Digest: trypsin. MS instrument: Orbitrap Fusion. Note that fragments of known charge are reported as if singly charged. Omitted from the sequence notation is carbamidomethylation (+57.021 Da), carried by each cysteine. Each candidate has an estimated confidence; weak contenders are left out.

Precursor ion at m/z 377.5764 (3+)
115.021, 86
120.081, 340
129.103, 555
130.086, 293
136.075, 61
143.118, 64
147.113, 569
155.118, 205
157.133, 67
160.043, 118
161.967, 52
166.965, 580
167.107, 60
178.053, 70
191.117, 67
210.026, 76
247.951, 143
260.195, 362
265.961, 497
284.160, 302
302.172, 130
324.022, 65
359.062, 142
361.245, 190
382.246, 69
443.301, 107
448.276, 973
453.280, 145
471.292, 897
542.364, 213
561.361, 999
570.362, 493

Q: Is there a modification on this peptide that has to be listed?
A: No modifications to list.

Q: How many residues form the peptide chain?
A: The peptide is 11 residues long.

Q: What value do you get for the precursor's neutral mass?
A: Result 1129.707 Da; calc: (m/z − 1.00728) × 3.

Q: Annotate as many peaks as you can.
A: y1-H2O at 129.103, y1-NH3 at 130.086, y1 at 147.113, y2 at 260.195, int. LST-H2O at 284.160, int. LST at 302.172, y3 at 361.245, b4-H2O at 382.246, a5 at 443.301, y4 at 448.276, b5-H2O at 453.280, b5 at 471.292, a6 at 542.364, y5 at 561.361, b6 at 570.362

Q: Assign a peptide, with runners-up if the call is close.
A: KLASAVLSTLK [0.99]